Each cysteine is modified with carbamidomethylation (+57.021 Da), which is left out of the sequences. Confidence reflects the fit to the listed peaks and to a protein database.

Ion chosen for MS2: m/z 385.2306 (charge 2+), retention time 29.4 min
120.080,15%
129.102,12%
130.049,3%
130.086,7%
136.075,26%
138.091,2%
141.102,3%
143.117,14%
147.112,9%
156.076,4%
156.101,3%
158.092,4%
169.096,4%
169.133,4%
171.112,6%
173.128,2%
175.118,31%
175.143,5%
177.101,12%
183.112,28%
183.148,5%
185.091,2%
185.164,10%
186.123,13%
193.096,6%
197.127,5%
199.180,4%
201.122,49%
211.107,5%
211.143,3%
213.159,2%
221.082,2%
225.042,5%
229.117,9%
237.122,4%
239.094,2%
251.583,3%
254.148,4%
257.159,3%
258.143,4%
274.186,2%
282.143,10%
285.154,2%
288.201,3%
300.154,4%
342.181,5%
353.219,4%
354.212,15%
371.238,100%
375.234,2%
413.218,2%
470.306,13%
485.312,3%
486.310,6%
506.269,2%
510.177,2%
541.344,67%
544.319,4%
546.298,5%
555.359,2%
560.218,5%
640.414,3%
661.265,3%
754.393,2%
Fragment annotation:
175.118 y1 +R
274.186 y2 +V
371.238 y3 +P
470.306 y4 +V
541.344 y5 +A
640.414 y6 +V
229.117 b2 +EV
300.154 b3 +A
158.092 y1-NH3
257.159 y2-NH3
354.212 y3-NH3
211.107 b2-H2O
282.143 b3-H2O
201.122 a2
143.117 int(VA-CO)
169.133 int(VP-CO)
171.112 int(VA)
197.127 int(VP)
First choice: EVAVPVR (confident)
Formula: C34H60N10O10; Calculated mass: 768.4494 Da; Backbone bonds with an ion: 6 of 6; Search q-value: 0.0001; Protein match: Titin (Ttn, A2ASS6); Neutral mass: 768.447 Da

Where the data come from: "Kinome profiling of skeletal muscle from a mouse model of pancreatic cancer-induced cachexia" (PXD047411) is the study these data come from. Origin (species): Mus musculus. Experimental condition: strain: C57BL/6J; material: quadriceps muscle; extract: multiplexed kinase inhibitor bead enrichment. Protease for the digest: trypsin. Instrument = Q Exactive HF; fragmentation = HCD.